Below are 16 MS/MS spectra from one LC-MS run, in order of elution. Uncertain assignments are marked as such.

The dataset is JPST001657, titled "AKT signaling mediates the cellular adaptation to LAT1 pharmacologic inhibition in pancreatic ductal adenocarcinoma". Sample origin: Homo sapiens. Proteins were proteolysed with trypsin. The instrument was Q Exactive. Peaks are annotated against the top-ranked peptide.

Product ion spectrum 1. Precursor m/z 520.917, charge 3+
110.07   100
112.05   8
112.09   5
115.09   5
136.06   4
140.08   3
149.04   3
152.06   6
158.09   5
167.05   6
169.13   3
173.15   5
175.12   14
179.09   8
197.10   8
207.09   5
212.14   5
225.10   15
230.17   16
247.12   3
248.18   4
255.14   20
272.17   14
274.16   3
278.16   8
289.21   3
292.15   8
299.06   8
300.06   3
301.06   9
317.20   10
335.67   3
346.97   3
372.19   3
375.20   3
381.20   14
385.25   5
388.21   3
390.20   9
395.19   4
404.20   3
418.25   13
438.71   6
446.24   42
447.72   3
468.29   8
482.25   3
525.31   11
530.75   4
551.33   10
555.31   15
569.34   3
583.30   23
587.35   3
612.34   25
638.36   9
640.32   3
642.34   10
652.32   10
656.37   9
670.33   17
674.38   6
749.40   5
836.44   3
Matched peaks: 110.07: immonium H | 446.24: b2 | 583.30: b3 | 255.14: y2-NH3 | 670.33: b4 | 230.17: tag ion | 225.10: int HS | 555.31: a3 | 175.12: y1 | 272.17: y2 | 418.25: a2 | 652.32: b4-H2O | 317.20: b1 | 642.34: a4 | 656.37: y6-H3PO4 | 292.15: b3^2 | 197.10: int HS-CO | 468.29: y4-H2O | 438.71: b6-H3PO4^2 | 385.25: y3 | 207.09: int HS-H2O | 158.09: y1-NH3 | 112.09: immonium R-NH3 | 395.19: b5-H2O^2 | 335.67: b4^2 | 289.21: a1 | 569.34: y5-H2O | 404.20: b5^2 | 587.35: y5
Likeliest peptide: [TMT6plex]-SEHSHS[Phospho]TTLPR
Assignment confidence: 45%
Competing matches: [TMT6plex]-SEHSHSTT[Phospho]LPR, probability 45%; [TMT6plex]-SEHSHST[Phospho]TLPR, probability 5%
Localization is not certain.

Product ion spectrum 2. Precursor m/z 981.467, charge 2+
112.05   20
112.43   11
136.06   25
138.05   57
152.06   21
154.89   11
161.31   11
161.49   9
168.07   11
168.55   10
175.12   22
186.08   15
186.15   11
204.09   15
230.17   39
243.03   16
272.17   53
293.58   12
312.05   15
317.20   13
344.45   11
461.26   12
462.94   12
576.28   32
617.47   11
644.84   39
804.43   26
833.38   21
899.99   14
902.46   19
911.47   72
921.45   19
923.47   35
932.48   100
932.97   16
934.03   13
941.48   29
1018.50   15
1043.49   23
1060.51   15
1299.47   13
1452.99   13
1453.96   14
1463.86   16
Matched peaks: 932.48: parent-H3PO4^2 | 272.17: y2 | 644.84: y13-H3PO4^2 | 230.17: tag ion | 576.28: b4 | 804.43: y8-H3PO4 | 1043.49: b9-NH3 | 175.12: y1 | 833.38: b7 | 317.20: b1 | 461.26: b3
Likeliest peptide: [TMT6plex]-SGSDAGEARPPTPAS[Phospho]PR
Assignment confidence: 80%
Competing matches: [TMT6plex]-SGSDAGEARPPT[Phospho]PASPR, probability 5%
Localization is not certain.

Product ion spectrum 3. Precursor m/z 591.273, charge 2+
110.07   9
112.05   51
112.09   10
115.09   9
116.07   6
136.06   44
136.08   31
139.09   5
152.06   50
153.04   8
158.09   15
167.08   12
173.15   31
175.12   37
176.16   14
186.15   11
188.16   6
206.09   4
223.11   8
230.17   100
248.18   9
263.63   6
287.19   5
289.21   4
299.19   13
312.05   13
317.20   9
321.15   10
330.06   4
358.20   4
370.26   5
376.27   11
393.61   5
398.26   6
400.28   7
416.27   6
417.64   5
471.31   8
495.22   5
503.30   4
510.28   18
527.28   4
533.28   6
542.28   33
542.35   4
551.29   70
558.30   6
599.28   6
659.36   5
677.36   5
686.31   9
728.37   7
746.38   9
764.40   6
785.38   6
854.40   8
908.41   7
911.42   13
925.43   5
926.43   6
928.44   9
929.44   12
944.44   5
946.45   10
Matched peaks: 230.17: tag ion | 175.12: y1 | 542.28: parent-H3PO4^2 | 136.08: immonium Y | 158.09: y1-NH3 | 112.09: immonium R-NH3 | 321.15: y2-NH3 | 746.38: b6-H3PO4 | 686.31: y6 | 398.26: b2-H3PO4 | 785.38: y7 | 599.28: y5 | 659.36: b5-H3PO4 | 495.22: y4-NH3
Likeliest peptide: [TMT6plex]-S[Phospho]VSSSSYR
Assignment confidence: 75%
Competing matches: [TMT6plex]-SVSS[Phospho]SSYR, probability 5%; [TMT6plex]-SVS[Phospho]SSSYR, probability 5%
Localization is not certain.

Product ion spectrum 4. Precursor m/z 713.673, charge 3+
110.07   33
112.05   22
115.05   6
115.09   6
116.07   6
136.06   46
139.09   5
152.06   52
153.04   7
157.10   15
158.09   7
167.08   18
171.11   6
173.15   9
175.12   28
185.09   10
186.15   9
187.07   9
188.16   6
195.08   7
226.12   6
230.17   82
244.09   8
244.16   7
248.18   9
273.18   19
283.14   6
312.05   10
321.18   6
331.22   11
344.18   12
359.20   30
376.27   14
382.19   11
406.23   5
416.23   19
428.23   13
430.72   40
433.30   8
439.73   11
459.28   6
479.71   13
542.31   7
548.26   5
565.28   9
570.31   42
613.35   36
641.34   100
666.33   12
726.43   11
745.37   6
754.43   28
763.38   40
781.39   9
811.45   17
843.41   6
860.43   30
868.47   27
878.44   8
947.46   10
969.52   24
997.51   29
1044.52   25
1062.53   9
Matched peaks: 641.34: b5 | 230.17: tag ion | 570.31: b4 | 763.38: y7-H3PO4 | 430.72: y8-H3PO4^2 | 613.35: a5 | 110.07: immonium H | 860.43: y8-H3PO4 | 359.20: y3 | 997.51: b9 | 175.12: y1 | 754.43: b6 | 868.47: b8 | 1044.52: y10-H3PO4 | 969.52: a9 | 416.23: b2 | 167.08: int PS-H2O | 811.45: b7 | 157.10: int PS-CO | 479.71: y8^2 | 428.23: y4-H3PO4 | 666.33: y6-H3PO4 | 726.43: a6 | 331.22: a1 | 382.19: y7-H3PO4^2 | 947.46: y9-H3PO4 | 185.09: int PS | 565.28: y5-H3PO4 | 187.07: int GE | 244.09: int GGE | 542.31: a4 | 158.09: y1-NH3 | 115.05: int GG | 171.11: int LG | 226.12: int PGA | 283.14: y5-H3PO4^2
Likeliest peptide: [TMT6plex]-EGPGALGGEPSPPTHS[Phospho]PSR
Assignment confidence: 98%
Competing matches: none

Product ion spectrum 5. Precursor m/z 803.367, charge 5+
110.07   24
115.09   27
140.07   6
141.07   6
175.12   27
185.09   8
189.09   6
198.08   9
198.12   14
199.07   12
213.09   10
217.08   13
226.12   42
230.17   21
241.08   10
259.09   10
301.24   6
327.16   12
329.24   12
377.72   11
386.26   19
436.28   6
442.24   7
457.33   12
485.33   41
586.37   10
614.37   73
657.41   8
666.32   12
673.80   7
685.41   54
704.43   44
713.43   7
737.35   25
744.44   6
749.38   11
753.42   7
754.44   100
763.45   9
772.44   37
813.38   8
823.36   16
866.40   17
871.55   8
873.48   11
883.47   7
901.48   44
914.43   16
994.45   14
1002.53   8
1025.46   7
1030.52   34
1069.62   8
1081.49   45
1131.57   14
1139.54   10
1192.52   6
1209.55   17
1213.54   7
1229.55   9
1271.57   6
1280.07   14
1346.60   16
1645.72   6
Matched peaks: 614.37: b4 | 685.41: b5 | 1081.49: y9 | 901.48: b7 | 226.12: y3^2 | 485.33: b3 | 772.44: b6 | 1030.52: b8 | 175.12: y1 | 737.35: y6 | 110.07: immonium H | 230.17: tag ion | 386.26: b2 | 866.40: y7 | 1209.55: y10 | 1346.60: y11 | 823.36: y14^2 | 1131.57: b9 | 994.45: y8 | 1280.07: y24-H3PO4^2 | 217.08: int SE | 329.24: b1 | 666.32: y5 | 457.33: a3 | 199.07: int SE-H2O | 327.16: int TPQ | 873.48: a7 | 259.09: int EE | 241.08: int EE-H2O | 586.37: a4 | 1229.55: y23-H3PO4^2 | 185.09: int PS | 1002.53: a8 | 657.41: a5 | 673.80: y11^2 | 883.47: b7-H2O | 744.44: a6 | 301.24: a1 | 189.09: int TS | 1645.72: y14 | 1192.52: y10-NH3
Likeliest peptide: [TMT6plex]-VGVEASEETPQTSSSSARPGT[Phospho]PSDHQSQEASQFER
Assignment confidence: 35%
Competing matches: [TMT6plex]-VGVEASEETPQTS[Phospho]SSSARPGTPSDHQSQEASQFER, probability 15%; [TMT6plex]-VGVEASEETPQTSS[Phospho]SSARPGTPSDHQSQEASQFER, probability 15%; [TMT6plex]-VGVEASEETPQTSSS[Phospho]SARPGTPSDHQSQEASQFER, probability 15%
Localization is not certain.

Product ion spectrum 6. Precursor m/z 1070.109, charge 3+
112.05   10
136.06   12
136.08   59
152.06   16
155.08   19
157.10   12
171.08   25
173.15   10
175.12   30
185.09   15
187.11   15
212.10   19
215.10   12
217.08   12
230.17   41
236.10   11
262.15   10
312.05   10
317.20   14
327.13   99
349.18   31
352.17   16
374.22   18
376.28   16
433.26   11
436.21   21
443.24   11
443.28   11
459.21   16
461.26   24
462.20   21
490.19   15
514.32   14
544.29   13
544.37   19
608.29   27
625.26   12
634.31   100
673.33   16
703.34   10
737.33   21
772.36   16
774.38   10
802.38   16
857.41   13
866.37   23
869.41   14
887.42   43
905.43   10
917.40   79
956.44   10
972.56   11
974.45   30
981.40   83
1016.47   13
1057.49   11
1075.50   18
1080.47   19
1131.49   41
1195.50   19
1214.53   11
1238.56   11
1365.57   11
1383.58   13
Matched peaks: 634.31: y6 | 327.13: int PGGD | 981.40: b7 | 917.40: b7-CH4SO | 136.08: immonium Y | 887.42: y9-H3PO4 | 1131.49: b9-CH4SO | 230.17: tag ion | 349.18: y3 | 974.45: y10-H3PO4 | 175.12: y1 | 608.29: b4 | 461.26: b3 | 866.37: b6 | 737.33: b5 | 436.21: y4 | 155.08: int PG | 1195.50: b9 | 212.10: int PGG | 1080.47: b8 | 1075.50: y11-H3PO4 | 374.22: b2 | 352.17: y7-H3PO4^2 | 673.33: b5-CH4SO | 802.38: b6-CH4SO | 490.19: int PGGDY | 185.09: int SP | 187.11: int DV-CO | 317.20: b1 | 1383.58: b11 | 1016.47: b8-CH4SO | 544.29: b4-CH4SO | 157.10: int SP-CO | 217.08: int DT | 215.10: int DV | 443.24: b3-H2O | 1238.56: y12-H3PO4 | 1365.57: b11-H2O | 433.26: a3 | 262.15: y2 | 703.34: y7-H3PO4
Likeliest peptide: [TMT6plex]-SGSM[Oxidation]EEDVDTSPGGDYYTSPSS[Phospho]PTSSSR
Assignment confidence: 90%
Competing matches: [TMT6plex]-SGSM[Oxidation]EEDVDTSPGGDYYTS[Phospho]PSSPTSSSR, probability 5%
Localization is not certain.

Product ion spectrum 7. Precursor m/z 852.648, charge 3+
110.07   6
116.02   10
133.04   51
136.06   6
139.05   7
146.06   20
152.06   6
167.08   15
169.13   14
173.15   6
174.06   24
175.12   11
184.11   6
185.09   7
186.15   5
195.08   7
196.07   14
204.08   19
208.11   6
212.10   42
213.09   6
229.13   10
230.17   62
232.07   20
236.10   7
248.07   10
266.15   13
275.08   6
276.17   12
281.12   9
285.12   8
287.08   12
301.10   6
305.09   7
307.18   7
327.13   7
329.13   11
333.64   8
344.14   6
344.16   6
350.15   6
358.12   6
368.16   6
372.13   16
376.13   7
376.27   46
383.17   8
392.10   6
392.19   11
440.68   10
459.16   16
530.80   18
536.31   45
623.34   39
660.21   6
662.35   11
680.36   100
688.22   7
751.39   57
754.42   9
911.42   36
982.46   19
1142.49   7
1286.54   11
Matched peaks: 680.36: y4 | 230.17: tag ion | 751.39: y5 | 133.04: immonium C(cam) | 376.27: y1 | 536.31: y2 | 212.10: int PN | 623.34: y3 | 911.42: y6 | 174.06: b1 | 146.06: a1 | 232.07: int C[Carbamidomethyl]A | 204.08: int C[Carbamidomethyl]A-CO | 982.46: y7 | 459.16: int PNC[Carbamidomethyl]S | 372.13: int PNC[Carbamidomethyl] | 287.08: int GSC[Carbamidomethyl]-H2O | 662.35: y4-H2O | 1286.54: y10 | 248.07: int C[Carbamidomethyl]S | 327.13: int DPN | 376.13: int GSC[Carbamidomethyl]A | 1142.49: y8 | 305.09: int GSC[Carbamidomethyl] | 185.09: int DP-CO | 213.09: int DP | 660.21: b5 | 275.08: int NC[Carbamidomethyl] | 392.10: int C[Carbamidomethyl]AC[Carbamidomethyl] | 184.11: int PN-CO
Likeliest peptide: [Acetyl]-MDPNC[Carbamidomethyl]SC[Carbamidomethyl]S[Phospho]PVGSC[Carbamidomethyl]AC[Carbamidomethyl]AGSC[Carbamidomethyl]K[TMT6plex]
Assignment confidence: 80%
Competing matches: [Acetyl]-MDPNC[Carbamidomethyl]S[Phospho]C[Carbamidomethyl]SPVGSC[Carbamidomethyl]AC[Carbamidomethyl]AGSC[Carbamidomethyl]K[TMT6plex], probability 20%
Localization is not certain.

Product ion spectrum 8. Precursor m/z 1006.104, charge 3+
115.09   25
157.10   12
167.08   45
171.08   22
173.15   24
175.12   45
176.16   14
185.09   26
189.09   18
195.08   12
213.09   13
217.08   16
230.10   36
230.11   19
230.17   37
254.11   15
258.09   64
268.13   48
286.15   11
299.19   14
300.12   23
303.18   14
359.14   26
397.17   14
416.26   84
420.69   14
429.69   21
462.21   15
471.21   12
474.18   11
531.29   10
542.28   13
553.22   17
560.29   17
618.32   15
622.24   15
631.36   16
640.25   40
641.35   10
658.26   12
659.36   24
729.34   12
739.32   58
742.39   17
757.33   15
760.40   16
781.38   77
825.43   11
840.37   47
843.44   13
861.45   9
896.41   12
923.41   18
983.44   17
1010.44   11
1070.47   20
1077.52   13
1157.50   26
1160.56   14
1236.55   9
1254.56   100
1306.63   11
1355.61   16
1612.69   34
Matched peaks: 1254.56: y11 | 416.26: y3 | 781.38: y6 | 258.09: int PC[Carbamidomethyl] | 739.32: b5-H2O | 840.37: b6-H2O | 167.08: int PS-H2O | 175.12: y1 | 640.25: b4-H2O | 230.17: tag ion | 230.10: int PC[Carbamidomethyl]-CO | 1612.69: y14 | 185.09: int PS | 359.14: int PC[Carbamidomethyl]T | 1157.50: y10 | 659.36: b5-H3PO4 | 171.08: int TS-H2O | 1070.47: y9 | 230.11: int TQ | 189.09: int TS | 560.29: b4-H3PO4 | 983.44: y8 | 553.22: b3-H2O | 217.08: int SE | 760.40: b6-H3PO4 | 1355.61: y12 | 757.33: b5 | 618.32: y5 | 397.17: b1 | 303.18: y2 | 1077.52: b9-H3PO4 | 896.41: y7 | 157.10: int PS-CO | 729.34: a5 | 658.26: b4 | 474.18: int PSSSD | 286.15: y2-NH3 | 1306.63: b11-H3PO4 | 531.29: y4 | 1236.55: y11-H2O | 861.45: b7-H3PO4
Likeliest peptide: [TMT6plex]-S[Phospho]SSSVTTSETQPC[Carbamidomethyl]TPSSSDYSDLQR
Assignment confidence: 90%
Competing matches: [TMT6plex]-SS[Phospho]SSVTTSETQPC[Carbamidomethyl]TPSSSDYSDLQR, probability 10%
Localization is not certain.

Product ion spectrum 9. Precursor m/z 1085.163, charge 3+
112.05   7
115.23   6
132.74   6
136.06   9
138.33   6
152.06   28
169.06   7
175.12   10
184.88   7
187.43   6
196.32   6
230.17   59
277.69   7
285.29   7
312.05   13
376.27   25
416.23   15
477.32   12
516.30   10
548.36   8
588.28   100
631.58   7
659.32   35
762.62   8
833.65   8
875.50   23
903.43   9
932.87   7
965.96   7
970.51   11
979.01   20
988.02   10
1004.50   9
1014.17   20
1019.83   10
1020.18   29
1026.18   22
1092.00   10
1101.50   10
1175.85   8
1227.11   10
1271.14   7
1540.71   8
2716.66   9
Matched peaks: 588.28: b4 | 230.17: tag ion | 659.32: b5 | 376.27: y1 | 875.50: y6 | 979.01: y17-H3PO4^2 | 416.23: b2 | 477.32: y2 | 1101.50: b9-H3PO4 | 548.36: y3
Likeliest peptide: [TMT6plex]-GEGDAPFS[Phospho]EPGTTSTQRPSS[Phospho]PETATK[TMT6plex]
Assignment confidence: 50%
Competing matches: [TMT6plex]-GEGDAPFS[Phospho]EPGTTSTQRPS[Phospho]SPETATK[TMT6plex], probability 10%; [TMT6plex]-GEGDAPFS[Phospho]EPGTTS[Phospho]TQRPSSPETATK[TMT6plex], probability 5%; [TMT6plex]-GEGDAPFS[Phospho]EPGTT[Phospho]STQRPSSPETATK[TMT6plex], probability 5%
Localization is not certain.

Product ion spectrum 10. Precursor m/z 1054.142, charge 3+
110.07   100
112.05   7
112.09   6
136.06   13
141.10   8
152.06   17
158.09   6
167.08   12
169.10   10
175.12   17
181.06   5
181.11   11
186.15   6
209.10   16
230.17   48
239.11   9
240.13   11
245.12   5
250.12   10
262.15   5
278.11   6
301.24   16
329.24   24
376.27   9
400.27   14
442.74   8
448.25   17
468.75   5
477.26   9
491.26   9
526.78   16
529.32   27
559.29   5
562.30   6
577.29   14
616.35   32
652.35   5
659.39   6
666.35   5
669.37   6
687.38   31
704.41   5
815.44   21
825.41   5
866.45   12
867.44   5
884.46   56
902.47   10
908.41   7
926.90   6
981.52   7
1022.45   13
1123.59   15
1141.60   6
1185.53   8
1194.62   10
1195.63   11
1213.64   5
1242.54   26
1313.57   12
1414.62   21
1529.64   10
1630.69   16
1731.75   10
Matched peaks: 110.07: immonium H | 884.46: b7-H3PO4 | 230.17: tag ion | 616.35: b4 | 687.38: b5 | 529.32: b3 | 1242.54: y11 | 329.24: b1 | 1414.62: y13 | 815.44: b6 | 448.25: y4 | 175.12: y1 | 301.24: a1 | 1630.69: y15 | 209.10: int AH | 1123.59: b10-H3PO4 | 577.29: y5 | 400.27: b2 | 1022.45: y9 | 1313.57: y12 | 240.13: int PAA | 1195.63: b11-H3PO4 isotope | 181.11: int AH-CO | 1194.62: b11-H3PO4 | 1529.64: y14 | 169.10: int PA | 1731.75: y16 | 250.12: int YN-CO | 239.11: int HT | 141.10: int PA-CO | 1185.53: y10 | 908.41: y8 | 981.52: b8-H3PO4 | 659.39: a5 | 278.11: int YN | 158.09: y1-NH3 | 112.09: immonium R-NH3 | 669.37: b5-H2O | 262.15: y2 | 245.12: y2-NH3 | 559.29: y5-H2O | 666.35: b12-H3PO4^2
Likeliest peptide: [TMT6plex]-VAESAQS[Phospho]PAAAHTTDTAGYNAMEESVSR
Assignment confidence: 99%
Competing matches: none

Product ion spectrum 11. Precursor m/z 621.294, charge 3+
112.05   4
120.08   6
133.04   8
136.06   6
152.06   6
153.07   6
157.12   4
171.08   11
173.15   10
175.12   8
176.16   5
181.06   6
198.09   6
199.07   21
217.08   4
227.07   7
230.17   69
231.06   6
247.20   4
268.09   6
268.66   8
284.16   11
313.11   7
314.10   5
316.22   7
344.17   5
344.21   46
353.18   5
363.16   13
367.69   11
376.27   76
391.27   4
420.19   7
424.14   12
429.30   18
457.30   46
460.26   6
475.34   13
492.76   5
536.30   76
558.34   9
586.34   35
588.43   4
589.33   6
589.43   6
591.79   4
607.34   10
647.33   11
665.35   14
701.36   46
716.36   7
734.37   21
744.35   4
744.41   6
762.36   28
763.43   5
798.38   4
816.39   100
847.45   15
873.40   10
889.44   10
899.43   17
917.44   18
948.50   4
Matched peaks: 816.39: b5 | 376.27: y1 | 536.30: y2 | 230.17: tag ion | 457.30: b2 | 701.36: b4 | 344.21: b1 | 586.34: b3 | 199.07: int DT-H2O | 734.37: y4-H3PO4 | 429.30: a2 | 917.44: b6 | 899.43: b6-H2O | 847.45: y5-H3PO4 | 665.35: y3 | 367.69: y4-H3PO4^2 | 647.33: y3-H2O | 889.44: a6 | 558.34: a3 | 133.04: immonium C(cam) | 268.66: y2^2 | 316.22: a1 | 231.06: int DD | 798.38: b5-H2O | 217.08: int DT | 948.50: y6-H3PO4
Likeliest peptide: [TMT6plex]-NLEDDTLS[Phospho]EC[Carbamidomethyl]K[TMT6plex]
Assignment confidence: 99%
Competing matches: none

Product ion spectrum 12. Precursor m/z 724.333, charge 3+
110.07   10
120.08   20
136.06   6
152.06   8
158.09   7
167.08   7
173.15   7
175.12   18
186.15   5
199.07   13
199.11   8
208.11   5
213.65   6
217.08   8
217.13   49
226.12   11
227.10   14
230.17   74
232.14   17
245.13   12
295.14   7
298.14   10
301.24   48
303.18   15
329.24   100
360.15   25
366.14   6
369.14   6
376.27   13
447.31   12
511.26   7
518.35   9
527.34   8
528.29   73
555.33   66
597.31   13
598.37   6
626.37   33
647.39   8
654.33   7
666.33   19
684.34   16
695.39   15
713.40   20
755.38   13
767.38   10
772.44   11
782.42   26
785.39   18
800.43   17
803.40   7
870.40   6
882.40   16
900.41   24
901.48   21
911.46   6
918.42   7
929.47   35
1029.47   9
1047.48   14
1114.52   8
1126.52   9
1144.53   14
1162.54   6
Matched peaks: 329.24: b1 | 230.17: tag ion | 528.29: y5 | 555.33: b3 | 217.13: int PF-CO | 301.24: a1 | 929.47: b7 | 626.37: b4 | 782.42: b6-H2O | 360.15: int PFD | 900.41: y9-H3PO4 | 901.48: a7 | 713.40: b5 | 120.08: immonium F | 175.12: y1 | 785.39: y8-H3PO4 | 800.43: b6 | 232.14: y2 | 684.34: y7-H3PO4 | 695.39: b5-H2O | 303.18: y3 | 1047.48: y10-H3PO4 | 1144.53: y11-H3PO4 | 227.10: int PE | 199.07: int SE-H2O | 597.31: y6-H3PO4 | 245.13: int PF | 226.12: int PQ | 772.44: a6 | 298.14: int PEA | 527.34: a3 | 199.11: int PE-CO | 217.08: int SE | 158.09: y1-NH3 | 511.26: y5-NH3 | 911.46: b7-H2O | 598.37: a4
Likeliest peptide: [TMT6plex]-VPEASSEPFDTSS[Phospho]PQAGR
Assignment confidence: 95%
Competing matches: none

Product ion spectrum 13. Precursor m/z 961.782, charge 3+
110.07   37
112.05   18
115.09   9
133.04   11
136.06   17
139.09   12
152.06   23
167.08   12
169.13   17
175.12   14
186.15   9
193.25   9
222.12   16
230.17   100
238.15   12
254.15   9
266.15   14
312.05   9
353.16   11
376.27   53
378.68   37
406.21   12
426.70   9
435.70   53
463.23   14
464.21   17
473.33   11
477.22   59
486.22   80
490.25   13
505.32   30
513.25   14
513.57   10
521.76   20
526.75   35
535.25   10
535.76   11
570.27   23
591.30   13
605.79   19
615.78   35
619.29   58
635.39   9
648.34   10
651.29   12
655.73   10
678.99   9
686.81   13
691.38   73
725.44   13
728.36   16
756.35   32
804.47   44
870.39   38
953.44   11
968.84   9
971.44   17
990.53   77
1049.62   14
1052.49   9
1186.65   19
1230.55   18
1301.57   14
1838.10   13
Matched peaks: 230.17: tag ion | 486.22: b6^2 | 990.53: y7 | 691.38: y4 | 477.22: b6-H2O^2 | 619.29: b3 | 435.70: b5^2 | 376.27: y1 | 804.47: y5 | 870.39: b5 | 110.07: immonium H | 378.68: b4^2 | 615.78: b8^2 | 526.75: b7-H2O^2 | 756.35: b4 | 505.32: y2 | 1186.65: y9 | 1230.55: b8 | 971.44: b6 | 728.36: a4 | 1301.57: b9 | 686.81: b10^2 | 490.25: b2 | 591.30: a3 | 651.29: b9^2 | 535.76: b7^2 | 953.44: b6-H2O | 353.16: int HNT | 133.04: immonium C(cam) | 254.15: int PVG | 426.70: b5-H2O^2 | 1052.49: b7-H2O
Likeliest peptide: [TMT6plex]-EMEHNTVC[Carbamidomethyl]AAGTS[Phospho]PVGEIGEEK[TMT6plex]
Assignment confidence: 85%
Competing matches: [TMT6plex]-EMEHNTVC[Carbamidomethyl]AAGT[Phospho]SPVGEIGEEK[TMT6plex], probability 10%
Localization is not certain.

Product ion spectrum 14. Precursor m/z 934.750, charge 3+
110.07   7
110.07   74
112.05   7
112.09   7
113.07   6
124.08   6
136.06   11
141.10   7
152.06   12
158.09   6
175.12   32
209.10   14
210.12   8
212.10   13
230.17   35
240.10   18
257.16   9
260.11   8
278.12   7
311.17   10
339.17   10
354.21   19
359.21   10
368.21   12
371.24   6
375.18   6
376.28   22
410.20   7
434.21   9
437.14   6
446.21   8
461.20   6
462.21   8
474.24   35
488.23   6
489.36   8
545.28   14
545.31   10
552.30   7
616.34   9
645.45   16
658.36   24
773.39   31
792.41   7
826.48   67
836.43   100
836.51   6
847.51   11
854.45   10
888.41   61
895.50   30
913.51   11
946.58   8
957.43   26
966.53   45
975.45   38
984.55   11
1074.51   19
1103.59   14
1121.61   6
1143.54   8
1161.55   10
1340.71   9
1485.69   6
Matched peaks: 110.07: immonium H | 826.48: y8 | 888.41: b6 | 966.53: y10-H3PO4 | 975.45: b7 | 474.24: b2 | 230.17: tag ion | 175.12: y1 | 773.39: b5 | 895.50: y9-H3PO4 | 957.43: b7-H2O | 658.36: b4 | 1074.51: b8 | 354.21: y3-NH3 | 209.10: int HA | 545.28: b3 | 1103.59: y11-H3PO4 | 359.21: b1 | 1161.55: b9 | 257.16: y2-NH3 | 616.34: y6 | 1143.54: b9-H2O | 552.30: y11-H3PO4^2 | 112.09: immonium R-NH3 | 371.24: y3 | 158.09: y1-NH3
Likeliest peptide: [TMT6plex]-EDALDDSVSSSS[Phospho]VHAS[Phospho]PLASSPVR
Assignment confidence: 45%
Competing matches: [TMT6plex]-EDALDDSVSSS[Phospho]SVHAS[Phospho]PLASSPVR, probability 35%; [TMT6plex]-EDALDDSVSS[Phospho]SSVHAS[Phospho]PLASSPVR, probability 15%
Localization is not certain.

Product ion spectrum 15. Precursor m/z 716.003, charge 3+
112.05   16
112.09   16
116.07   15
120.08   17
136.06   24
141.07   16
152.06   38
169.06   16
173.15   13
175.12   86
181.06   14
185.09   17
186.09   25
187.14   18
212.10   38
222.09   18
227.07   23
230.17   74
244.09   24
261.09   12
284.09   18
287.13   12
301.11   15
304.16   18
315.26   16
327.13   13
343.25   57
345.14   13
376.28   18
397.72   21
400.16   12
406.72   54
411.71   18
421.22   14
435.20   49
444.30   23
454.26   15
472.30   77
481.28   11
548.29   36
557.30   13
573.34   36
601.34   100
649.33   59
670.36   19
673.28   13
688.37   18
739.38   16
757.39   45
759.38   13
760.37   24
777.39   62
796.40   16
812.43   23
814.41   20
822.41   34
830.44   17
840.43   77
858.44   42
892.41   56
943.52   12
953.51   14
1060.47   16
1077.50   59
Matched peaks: 601.34: b3 | 175.12: y1 | 472.30: b2 | 230.17: tag ion | 777.39: y6 | 1077.50: y9 | 649.33: y5 | 343.25: b1 | 892.41: y7 | 435.20: y3 | 757.39: b5-H3PO4 | 858.44: b6-H3PO4 | 548.29: y4 | 573.34: a3 | 186.09: int GQ | 244.09: int QD | 760.37: y6-NH3 | 444.30: a2 | 670.36: b4-H2O | 304.16: y2 | 688.37: b4 | 315.26: a1 | 112.09: immonium R-NH3 | 1060.47: y9-NH3 | 301.11: int GQD | 327.13: int DQT-H2O | 345.14: int DQT | 759.38: y6-H2O | 261.09: int ME | 287.13: y2-NH3
Likeliest peptide: [TMT6plex]-LEESS[Phospho]TIGQDQTLMER
Assignment confidence: 75%
Competing matches: [TMT6plex]-LEESST[Phospho]IGQDQTLMER, probability 15%; [TMT6plex]-LEES[Phospho]STIGQDQTLMER, probability 5%
Localization is not certain.

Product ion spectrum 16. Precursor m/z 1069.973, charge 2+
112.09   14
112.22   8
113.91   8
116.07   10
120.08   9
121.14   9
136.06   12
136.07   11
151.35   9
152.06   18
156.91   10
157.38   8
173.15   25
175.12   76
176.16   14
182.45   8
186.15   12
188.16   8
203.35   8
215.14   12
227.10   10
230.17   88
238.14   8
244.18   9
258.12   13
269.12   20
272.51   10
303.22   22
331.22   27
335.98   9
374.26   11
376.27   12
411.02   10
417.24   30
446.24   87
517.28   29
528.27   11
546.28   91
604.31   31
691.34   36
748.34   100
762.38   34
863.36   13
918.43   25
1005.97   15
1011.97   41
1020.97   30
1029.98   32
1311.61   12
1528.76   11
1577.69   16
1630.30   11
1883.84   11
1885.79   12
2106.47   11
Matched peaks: 748.34: y6 | 546.28: y4 | 230.17: tag ion | 446.24: b2 | 175.12: y1 | 691.34: b5 | 762.38: b6 | 604.31: b4 | 1020.97: parent-H3PO4^2 | 417.24: y3 | 517.28: b3 | 331.22: b1 | 918.43: b8-H3PO4 | 303.22: a1 | 112.09: immonium R-NH3 | 863.36: y7 | 528.27: y4-H2O | 120.08: immonium F
Likeliest peptide: [TMT6plex]-TDASSASS[Phospho]FLDSDELER
Assignment confidence: 55%
Competing matches: [TMT6plex]-TDASSAS[Phospho]SFLDSDELER, probability 45%
Localization is not certain.